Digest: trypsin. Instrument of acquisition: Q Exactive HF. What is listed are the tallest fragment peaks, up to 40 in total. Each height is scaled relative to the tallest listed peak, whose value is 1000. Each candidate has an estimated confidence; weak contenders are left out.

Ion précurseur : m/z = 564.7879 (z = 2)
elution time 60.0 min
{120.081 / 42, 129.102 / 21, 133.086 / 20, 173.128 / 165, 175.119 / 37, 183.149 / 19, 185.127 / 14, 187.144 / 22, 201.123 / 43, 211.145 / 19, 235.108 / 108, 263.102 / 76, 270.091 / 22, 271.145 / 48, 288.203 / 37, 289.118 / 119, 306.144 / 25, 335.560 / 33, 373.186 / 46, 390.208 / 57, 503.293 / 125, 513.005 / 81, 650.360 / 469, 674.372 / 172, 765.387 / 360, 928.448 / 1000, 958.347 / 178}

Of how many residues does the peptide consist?
It contains 9 residues.

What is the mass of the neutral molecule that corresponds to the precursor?
From (m/z − 1.00728) × 2 we get 1127.561 Da.

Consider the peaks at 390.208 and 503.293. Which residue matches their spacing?
The separation is 113.085, consistent with leucine or isoleucine (L/I) at residue mass 113.084.

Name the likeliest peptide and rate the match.
1) SIYDFLSQR: confident, 99%

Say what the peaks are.
120.081 (imm. F), 173.128 (a2), 175.119 (y1), 201.123 (b2), 235.108 (internal-DF-28), 263.102 (internal-DF), 373.186 (y3-17), 390.208 (y3), 503.293 (y4), 650.360 (y5), 765.387 (y6), 928.448 (y7)

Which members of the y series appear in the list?
y1, y3, y4, y5, y6 and y7.